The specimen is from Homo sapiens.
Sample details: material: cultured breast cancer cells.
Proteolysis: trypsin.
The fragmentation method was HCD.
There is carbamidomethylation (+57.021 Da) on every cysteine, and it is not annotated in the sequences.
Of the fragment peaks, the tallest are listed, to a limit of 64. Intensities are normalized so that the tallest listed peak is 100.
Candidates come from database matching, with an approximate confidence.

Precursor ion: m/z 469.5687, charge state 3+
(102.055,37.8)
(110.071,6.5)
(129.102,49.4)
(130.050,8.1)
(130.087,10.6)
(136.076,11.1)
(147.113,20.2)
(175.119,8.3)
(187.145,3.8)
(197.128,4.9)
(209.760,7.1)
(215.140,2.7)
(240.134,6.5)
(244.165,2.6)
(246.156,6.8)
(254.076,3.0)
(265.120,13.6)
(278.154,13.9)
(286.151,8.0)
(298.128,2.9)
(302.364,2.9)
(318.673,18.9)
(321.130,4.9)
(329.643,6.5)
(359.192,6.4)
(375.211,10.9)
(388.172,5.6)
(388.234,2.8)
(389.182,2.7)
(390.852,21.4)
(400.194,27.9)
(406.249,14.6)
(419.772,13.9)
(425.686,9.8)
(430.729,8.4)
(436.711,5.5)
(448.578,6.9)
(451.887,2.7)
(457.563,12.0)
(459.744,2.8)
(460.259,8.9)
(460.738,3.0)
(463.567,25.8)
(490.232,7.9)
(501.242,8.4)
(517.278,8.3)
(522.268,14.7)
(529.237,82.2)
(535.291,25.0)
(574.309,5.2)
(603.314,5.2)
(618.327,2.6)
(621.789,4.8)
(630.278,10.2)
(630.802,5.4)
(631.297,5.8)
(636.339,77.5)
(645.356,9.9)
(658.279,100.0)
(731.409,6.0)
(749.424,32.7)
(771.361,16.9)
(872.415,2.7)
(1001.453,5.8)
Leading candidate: RENEELTEKMK
Conf.: confident, 99%
PTMs: none
Formula: C57H99N17O22S
Source protein: Rho-associated protein kinase 1 (ROCK1, Q13464)
Species: Homo sapiens
Fragment matches:
147.113	y1 +K
278.154	y2 +M
406.249	y3 +K
535.291	y4 +E
636.339	y5 +T
318.673	y5 2+
749.424	y6 +L
375.211	y6 2+
286.151	b2 +RE
400.194	b3 +N
529.237	b4 +E
265.120	b4 2+
658.279	b5 +E
329.643	b5 2+
771.361	b6 +L
872.415	b7 +T
436.711	b7 2+
1001.453	b8 +E
630.802	b10 2+ +KM
129.102	y1-H2O
130.087	y1-NH3
517.278	y4-H2O
618.327	y5-H2O
731.409	y6-H2O
430.729	y7-H2O 2+
321.130	b5-NH3 2+
621.789	b10-H2O 2+
501.242	a4
463.567	precursor-H2O 3+
187.145	int(LT-CO)
197.128	int(LT-H2O)
215.140	int(LT)
359.192	int(TEK)
389.182	int(EKM)
490.232	int(TEKM)
102.055	E immonium